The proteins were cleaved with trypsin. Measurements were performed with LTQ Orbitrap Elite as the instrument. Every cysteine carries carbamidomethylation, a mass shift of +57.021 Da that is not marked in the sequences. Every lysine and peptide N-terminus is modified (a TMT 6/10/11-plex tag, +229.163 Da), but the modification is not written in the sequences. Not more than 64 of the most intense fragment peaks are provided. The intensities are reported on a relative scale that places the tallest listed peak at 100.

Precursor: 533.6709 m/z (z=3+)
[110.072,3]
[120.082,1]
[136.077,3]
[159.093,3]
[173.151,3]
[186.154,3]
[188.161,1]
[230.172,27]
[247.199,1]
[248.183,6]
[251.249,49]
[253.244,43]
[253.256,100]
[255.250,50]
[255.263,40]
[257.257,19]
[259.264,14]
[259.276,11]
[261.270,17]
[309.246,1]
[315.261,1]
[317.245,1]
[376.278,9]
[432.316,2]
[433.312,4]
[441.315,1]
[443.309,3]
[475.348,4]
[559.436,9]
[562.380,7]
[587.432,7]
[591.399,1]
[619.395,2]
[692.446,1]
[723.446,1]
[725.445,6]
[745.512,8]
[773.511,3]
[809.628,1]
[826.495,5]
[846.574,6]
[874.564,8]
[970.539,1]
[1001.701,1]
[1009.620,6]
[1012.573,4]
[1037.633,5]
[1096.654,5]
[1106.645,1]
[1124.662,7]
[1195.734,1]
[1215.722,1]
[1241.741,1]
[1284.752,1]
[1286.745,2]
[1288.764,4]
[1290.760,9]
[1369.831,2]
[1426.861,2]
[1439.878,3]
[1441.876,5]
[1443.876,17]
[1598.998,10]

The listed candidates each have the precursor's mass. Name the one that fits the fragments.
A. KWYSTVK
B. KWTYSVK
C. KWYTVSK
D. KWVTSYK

B
Matched b and y ions per candidate: 7 for A, 11 for B, 7 for C and 5 for D.

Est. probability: 0.99
Annotated peaks: 136.08 imm. Y | 159.09 imm. W | 230.17 whole tag | 376.28 y1 | 475.35 y2 | 559.44 a1 | 562.38 y3 | 587.43 b1 | 725.45 y4 | 745.51 a2 | 773.51 b2 | 826.50 y5 | 846.57 a3 | 874.56 b3 | 1012.57 y6 | 1037.63 b4 | 1106.65 b5-H2O | 1124.66 b5 | 1599.00 precursor